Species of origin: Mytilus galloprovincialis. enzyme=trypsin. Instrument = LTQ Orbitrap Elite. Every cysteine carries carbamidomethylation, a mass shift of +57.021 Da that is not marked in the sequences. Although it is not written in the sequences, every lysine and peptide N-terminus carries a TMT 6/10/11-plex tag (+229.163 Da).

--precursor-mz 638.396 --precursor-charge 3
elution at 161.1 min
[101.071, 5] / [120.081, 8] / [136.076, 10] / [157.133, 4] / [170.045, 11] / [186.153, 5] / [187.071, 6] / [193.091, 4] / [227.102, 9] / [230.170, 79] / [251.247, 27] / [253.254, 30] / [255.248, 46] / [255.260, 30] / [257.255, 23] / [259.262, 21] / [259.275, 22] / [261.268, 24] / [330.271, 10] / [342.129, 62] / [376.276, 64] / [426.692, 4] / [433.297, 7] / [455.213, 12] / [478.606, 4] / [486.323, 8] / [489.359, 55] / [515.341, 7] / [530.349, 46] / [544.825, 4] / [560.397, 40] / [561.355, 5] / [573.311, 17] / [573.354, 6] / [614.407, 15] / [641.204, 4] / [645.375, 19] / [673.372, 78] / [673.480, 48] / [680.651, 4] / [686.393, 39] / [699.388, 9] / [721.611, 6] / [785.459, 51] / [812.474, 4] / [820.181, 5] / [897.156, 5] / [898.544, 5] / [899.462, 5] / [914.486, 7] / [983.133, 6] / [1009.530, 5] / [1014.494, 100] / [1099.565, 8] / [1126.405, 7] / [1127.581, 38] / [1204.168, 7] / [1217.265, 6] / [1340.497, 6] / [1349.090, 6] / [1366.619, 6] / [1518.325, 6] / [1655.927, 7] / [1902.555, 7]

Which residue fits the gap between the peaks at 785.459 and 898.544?
Observed 113.085, residue mass 113.084, matched to leucine or isoleucine (L/I).

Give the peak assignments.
[(230.170, "cleaved tag"), (376.276, "y1"), (785.459, "b5"), (530.349, "y3"), (686.393, "b4"), (573.311, "b3"), (433.297, "y2"), (898.544, "b6")]

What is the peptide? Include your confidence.
EVDIVITTALVPGK, 99%

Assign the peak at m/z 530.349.
m/z 530.349 is labelled y3, which refers to the last 3 residues (PGK), charge 1+.